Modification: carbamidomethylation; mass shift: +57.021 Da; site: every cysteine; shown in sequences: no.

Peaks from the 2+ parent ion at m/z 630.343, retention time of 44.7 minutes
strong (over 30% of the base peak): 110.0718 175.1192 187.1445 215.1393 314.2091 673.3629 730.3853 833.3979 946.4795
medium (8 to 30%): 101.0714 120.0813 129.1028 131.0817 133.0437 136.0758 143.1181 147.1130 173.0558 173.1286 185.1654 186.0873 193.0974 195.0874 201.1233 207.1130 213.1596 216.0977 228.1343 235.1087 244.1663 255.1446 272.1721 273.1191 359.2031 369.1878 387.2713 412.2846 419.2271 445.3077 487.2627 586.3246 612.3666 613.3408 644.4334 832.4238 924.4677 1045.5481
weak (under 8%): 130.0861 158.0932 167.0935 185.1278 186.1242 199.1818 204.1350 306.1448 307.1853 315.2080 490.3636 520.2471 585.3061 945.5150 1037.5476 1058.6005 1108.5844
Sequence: TLVLCSVQSPR
Certainty: 0.99
Molecular formula: C53H94N16O17S; Organism: Homo sapiens
Fragment annotation:
  187.1445 a2
  215.1393 b2
  833.3979 y7
  946.4795 y8
  673.3629 y6
  314.2091 b3
  175.1192 y1
  1045.5481 y9
  185.1654 int LV-CO
  272.1721 y2
  213.1596 int LV
  133.0437 imm(C(cam))
  101.0714 imm(Q)
  228.1343 int VQ
  359.2031 y3
  487.2627 y4
  255.1446 y2-NH3
  216.0977 int QS
  158.0932 y1-NH3

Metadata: Sampled organism(s): Homo sapiens. Experimental condition: material: liver tissue; method: LC-MS/MS, Q Exactive HF. Spectra were acquired by HCD fragmentation.